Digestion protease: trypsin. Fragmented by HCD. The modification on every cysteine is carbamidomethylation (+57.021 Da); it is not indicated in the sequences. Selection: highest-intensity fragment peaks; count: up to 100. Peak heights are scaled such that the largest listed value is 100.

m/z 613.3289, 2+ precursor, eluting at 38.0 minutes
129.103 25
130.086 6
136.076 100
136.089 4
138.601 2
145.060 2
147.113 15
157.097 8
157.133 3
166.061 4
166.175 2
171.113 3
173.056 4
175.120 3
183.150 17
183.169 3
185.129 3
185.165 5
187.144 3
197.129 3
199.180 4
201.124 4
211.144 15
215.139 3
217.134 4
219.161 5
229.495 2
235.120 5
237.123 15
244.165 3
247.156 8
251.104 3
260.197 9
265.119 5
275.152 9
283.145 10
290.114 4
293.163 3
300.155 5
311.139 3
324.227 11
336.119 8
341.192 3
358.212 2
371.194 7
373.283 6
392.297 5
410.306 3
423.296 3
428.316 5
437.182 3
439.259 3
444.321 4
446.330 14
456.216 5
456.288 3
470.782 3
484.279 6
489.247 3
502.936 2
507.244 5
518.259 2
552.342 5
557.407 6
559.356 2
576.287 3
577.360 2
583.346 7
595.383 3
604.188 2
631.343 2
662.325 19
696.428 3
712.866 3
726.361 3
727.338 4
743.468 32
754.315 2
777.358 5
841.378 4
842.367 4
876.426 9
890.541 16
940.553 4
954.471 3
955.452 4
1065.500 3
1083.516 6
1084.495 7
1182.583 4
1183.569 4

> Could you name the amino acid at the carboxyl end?
Lysine, K.

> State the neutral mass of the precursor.
From (m/z − 1.00728) × 2 we get 1224.643 Da.

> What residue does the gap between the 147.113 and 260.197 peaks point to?
That is a gap of 113.084, so it matches leucine or isoleucine (L/I) (residue mass 113.084).

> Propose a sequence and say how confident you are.
GDYFGELALLK, confident

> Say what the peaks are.
y1 147.113; y2 260.197; y3 373.283; y4 444.321; y5 557.407; y7 743.468; y8 890.541; b2 173.056; b3 336.119; y1-H2O 129.103; y1-NH3 130.086; a2 145.060; internal GEL 300.155; internal GELA 371.194; immonium Y 136.076

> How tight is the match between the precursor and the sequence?
Taking 613.3268 as the calculated m/z, the error equals +3.4 ppm.

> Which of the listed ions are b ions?
b2 and b3.